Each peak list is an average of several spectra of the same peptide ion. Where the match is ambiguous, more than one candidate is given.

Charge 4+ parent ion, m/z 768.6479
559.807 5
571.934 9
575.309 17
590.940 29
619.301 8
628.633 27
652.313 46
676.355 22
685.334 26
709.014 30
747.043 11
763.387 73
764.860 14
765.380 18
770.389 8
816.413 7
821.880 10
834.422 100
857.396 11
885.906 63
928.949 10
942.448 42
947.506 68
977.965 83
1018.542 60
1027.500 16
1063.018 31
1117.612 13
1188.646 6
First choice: DQHLGLHGEHQYINAGLAVALASTWLEK
Confidence in the match: 0.90
Not ruled out: none in contention
Mods: none; Elemental formula: C138H211N39O41; Theoretical neutral mass: 3070.5625 Da; Share of listed intensity explained: 94%; Residues whose order the peaks leave open: D1-I13, W25-K28
Peak labels: 834.422 is y(7); 977.965 is b(18)^2; 763.387 is y(6); 947.506 is y(8); 885.906 is b(16)^2; 1018.542 is y(9); 652.313 is b(18)^3; 942.448 is b(17)^2; 1063.018 is b(20)^2; 709.014 is b(20)^3; 590.940 is b(16)^3; 628.633 is b(17)^3; 685.334 is b(19)^3; 676.355 is y(5); 575.309 is y(4); 1027.500 is b(19)^2; 764.860 is b(13)^2; 1117.612 is y(10); 857.396 is b(15)^2; 821.880 is b(14)^2; 571.934 is b(15)^3; 770.389 is b(22)^3; 816.413 is y(7)-18; 1188.646 is y(11)

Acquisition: Derived from Zea mays. Note that fragmentation was by CID.